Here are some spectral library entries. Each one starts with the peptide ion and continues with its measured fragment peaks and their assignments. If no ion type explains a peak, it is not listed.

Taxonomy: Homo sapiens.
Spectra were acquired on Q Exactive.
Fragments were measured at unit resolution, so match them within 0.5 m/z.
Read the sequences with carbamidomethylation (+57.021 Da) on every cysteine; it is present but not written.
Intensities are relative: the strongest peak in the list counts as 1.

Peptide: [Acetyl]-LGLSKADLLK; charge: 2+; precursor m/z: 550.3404
86.10,0.815 [imm L/I]
129.10,0.105 [y1-H2O]
147.11,0.095 [y1]
185.16,1.000 [a2]
213.16,0.621 [b2]
260.20,0.065 [y2]
373.28,0.058 [y3]
444.32,0.039 [y8^2]
687.41,0.075 [y6]
688.40,0.024 [y6 iso1]
727.43,0.048 [b7]
774.43,0.378 [y7]
775.44,0.100 [y7 iso1]
887.52,0.516 [y8]
888.52,0.165 [y8 iso1]
Conf.: 95%

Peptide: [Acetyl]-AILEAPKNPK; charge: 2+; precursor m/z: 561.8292
86.10,1.000 [imm L/I]
129.10,0.077 [y1-H2O]
147.11,0.073 [y1]
199.18,0.701 [a2]
227.17,0.733 [b2]
340.26,0.098 [b3]
765.39,0.305 [b7]
783.40,0.297 [y7]
784.40,0.091 [y7 iso1]
878.47,0.249 [y8-H2O]
896.48,0.196 [y8]
897.48,0.093 [y8 iso1]
Conf.: 95%